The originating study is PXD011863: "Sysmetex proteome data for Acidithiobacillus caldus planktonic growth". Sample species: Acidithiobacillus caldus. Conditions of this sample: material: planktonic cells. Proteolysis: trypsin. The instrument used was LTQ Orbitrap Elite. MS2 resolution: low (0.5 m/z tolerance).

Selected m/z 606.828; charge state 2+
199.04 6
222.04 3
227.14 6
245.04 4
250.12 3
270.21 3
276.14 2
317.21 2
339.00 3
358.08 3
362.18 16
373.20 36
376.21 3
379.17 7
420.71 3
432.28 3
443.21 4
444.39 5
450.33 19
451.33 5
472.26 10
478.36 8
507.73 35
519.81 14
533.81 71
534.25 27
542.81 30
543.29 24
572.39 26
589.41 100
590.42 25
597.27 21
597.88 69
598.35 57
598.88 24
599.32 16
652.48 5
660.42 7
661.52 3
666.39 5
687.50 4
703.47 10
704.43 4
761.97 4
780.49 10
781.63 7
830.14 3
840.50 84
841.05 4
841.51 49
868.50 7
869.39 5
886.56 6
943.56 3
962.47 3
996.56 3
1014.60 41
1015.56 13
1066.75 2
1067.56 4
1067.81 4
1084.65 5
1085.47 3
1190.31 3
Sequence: VVAYNRHPEK
ID confidence: near certain, 99%
Close rivals: none found
Modifications: none
Elemental formula: C54H85N17O15
Monoisotopic mass: 1211.6411 Da
Bonds covered: 8 of 9
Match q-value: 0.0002
Taxon: Acidithiobacillus caldus
Measured neutral mass: 1211.641 Da
Residues the ladder does not order: none
Fragment annotation: b3 (270.21), y2 (276.14), y3 (373.20), y7^2 (472.26), y8^2 (507.73), b9^2 (533.81), p-18^2 (597.88), y5 (666.39), b6 (703.47), b6 isotope (704.43), y6 (780.49), b7 (840.50), y7 (943.56), y8-18 (996.56), y8 (1014.60), y8 isotope (1015.56), b9 (1066.75)